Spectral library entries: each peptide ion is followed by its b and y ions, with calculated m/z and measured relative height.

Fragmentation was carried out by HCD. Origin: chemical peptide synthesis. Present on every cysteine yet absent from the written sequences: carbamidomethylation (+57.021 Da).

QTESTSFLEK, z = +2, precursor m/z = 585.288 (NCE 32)
147.113  430 y1
230.114  140 b2
276.155  460 y2
359.156  50 b3
389.239  350 y3
536.308  280 y4
623.340  680 y5
724.388  560 y6
811.420  1000 y7
940.462  630 y8
1041.510  200 y9

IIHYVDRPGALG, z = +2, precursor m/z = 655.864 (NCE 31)
189.123  20 y2
227.175  30 b2
364.234  290 b3
414.235  30 y5
527.298  40 b4
542.780  1000 y10(2+)
561.806  30 b10(2+)
570.336  50 y6
599.322  80 y11(2+)
618.348  20 b11(2+)
685.363  80 y7
741.393  10 b6
784.431  250 y8
897.494  20 b7
947.495  460 y9
1084.553  140 y10

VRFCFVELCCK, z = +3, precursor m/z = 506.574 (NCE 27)
147.113  30 y1
256.177  30 b2
282.142  90 b4(2+)
290.633  50 y4(2+)
307.143  170 y2
355.676  100 b5(2+)
403.245  20 b3
404.688  20 y6(2+)
405.210  50 b6(2+)
467.174  320 y3
469.731  20 b7(2+)
563.276  460 b4
580.258  420 y4
709.301  1000 y5
710.344  950 b5
808.369  170 y6
809.413  210 b6
938.455  130 b7
955.438  20 y7

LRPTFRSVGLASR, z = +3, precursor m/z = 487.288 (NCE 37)
175.119  310 y1
262.151  40 y2
270.192  170 b2
333.188  90 y3
386.235  90 b6(2+)
446.272  50 y4
468.293  50 b4
496.785  80 y9(2+)
503.294  340 y5
507.796  130 b9(2+)
547.309  110 y10(2+)
564.338  100 b10(2+)
595.836  1000 y11(2+)
599.856  110 b11(2+)
602.362  90 y6
615.361  40 b5
643.372  70 b12(2+)
689.394  200 y7
858.494  30 b7

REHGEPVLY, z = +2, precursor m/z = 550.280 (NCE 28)
182.081  200 y1
286.151  20 b2
295.165  380 y2
305.141  80 b5(2+)
353.667  990 b6(2+)
403.201  1000 b7(2+)
423.210  60 b3
459.743  290 b8(2+)
480.231  20 b4
491.286  90 y4
609.274  400 b5
706.327  20 b6
805.395  670 b7
918.479  140 b8

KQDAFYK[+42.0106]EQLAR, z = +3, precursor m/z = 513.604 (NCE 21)
175.119  80 y1
244.153  50 y4(2+)
246.156  210 y2
308.674  50 y5(2+)
359.240  270 y3
372.188  10 b3
393.727  240 y6(2+)
443.225  80 b4
462.235  410 b7(2+)
475.259  280 y7(2+)
487.299  460 y4
526.756  160 b8(2+)
548.793  40 y8(2+)
590.293  430 b5
590.785  120 b9(2+)
616.341  1000 y5
647.327  60 b10(2+)
753.357  230 b6
786.447  250 y6
923.462  150 b7
949.510  40 y7
1052.505  80 b8
1180.563  30 b9

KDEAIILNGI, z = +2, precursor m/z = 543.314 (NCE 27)
132.102  180 y1
189.123  330 y2
244.129  80 b2
303.166  220 y3
335.692  20 b6(2+)
373.172  40 b3
392.234  40 b7(2+)
416.250  90 y4
444.209  80 b4
449.256  20 b8(2+)
477.766  130 b9(2+)
529.334  140 y5
557.293  690 b5
670.377  1000 b6
783.461  520 b7
897.504  230 b8
954.525  180 b9

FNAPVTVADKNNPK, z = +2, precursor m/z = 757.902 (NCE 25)
147.113  20 y1
244.166  70 y2
262.119  290 b2
333.156  190 b3
358.208  20 y3
430.208  20 b4
472.251  30 y4
493.767  50 y9(2+)
529.277  50 b5
591.828  1000 y11(2+)
600.346  90 y5
627.346  530 y12(2+)
630.325  20 b6
684.367  100 y13(2+)
715.373  70 y6
729.393  50 b7
786.410  230 y7
885.479  100 y8
915.457  40 b9
986.527  170 y9
1085.595  40 y10
1182.648  340 y11
1253.685  60 y12
1271.638  70 b12

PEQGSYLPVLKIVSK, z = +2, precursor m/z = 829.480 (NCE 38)
147.113  190 y1
227.103  1000 b2
234.145  480 y2
333.213  340 y3
355.161  540 b3
412.183  140 b4
442.302  40 y8(2+)
446.297  290 y4
499.215  110 b5
574.392  290 y5
662.278  130 b6
687.476  220 y6
775.362  280 b7
872.415  50 b8
883.598  790 y8
996.682  140 y9
1084.567  60 b10
1159.745  60 y10
1212.662  30 b11
1246.777  50 y11
1303.798  130 y12
1431.857  50 y13

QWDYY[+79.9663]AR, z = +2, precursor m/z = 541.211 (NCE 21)
175.119  80 y1
246.156  270 y2
315.145  140 b2
326.628  70 y4(2+)
384.142  390 y5(2+)
430.172  30 b3
477.181  80 y6(2+)
489.186  820 y3
652.249  620 y4
767.276  1000 y5
953.355  60 y6

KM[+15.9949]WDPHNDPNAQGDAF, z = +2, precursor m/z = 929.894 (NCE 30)
166.086  90 y1
237.123  100 y2
276.138  140 b2
352.150  10 y3
409.172  20 y4
462.217  60 b3
520.716  50 b8(2+)
537.230  160 y5
569.243  10 b9(2+)
577.244  1000 b4
608.267  70 y6
626.264  130 b10(2+)
661.783  240 b11(2+)
674.297  10 b5
722.310  60 y7
725.812  270 b12(2+)
754.323  70 b13(2+)
792.329  10 y14(2+)
811.356  120 b6
811.836  360 b14(2+)
819.363  380 y8
847.355  230 b15(2+)
925.398  110 b7
934.390  40 y9
1040.425  330 b8
1048.433  20 y10
1137.478  10 b9
1185.492  40 y11
1251.521  50 b10
1282.545  350 y12
1322.558  60 b11

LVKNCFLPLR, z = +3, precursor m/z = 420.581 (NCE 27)
175.119  120 y1
193.132  90 y3(2+)
213.160  60 b2
288.203  40 y2
308.168  30 b5(2+)
381.702  30 b6(2+)
385.256  1000 y3
455.298  10 b4
498.340  200 y4
524.292  260 y8(2+)
573.826  150 y9(2+)
615.328  70 b5
645.408  50 y5
762.397  90 b6
805.439  40 y6
919.482  90 y7

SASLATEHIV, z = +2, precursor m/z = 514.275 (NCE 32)
118.086  40 y1
159.076  1000 b2
231.170  70 y2
246.108  610 b3
335.182  10 y6(2+)
359.193  50 b4
368.229  430 y3
391.724  20 y7(2+)
430.230  30 b5
435.240  10 y8(2+)
497.272  110 y4
598.320  360 y5
669.357  820 y6
782.441  170 y7
797.379  20 b8
869.473  360 y8
940.510  10 y9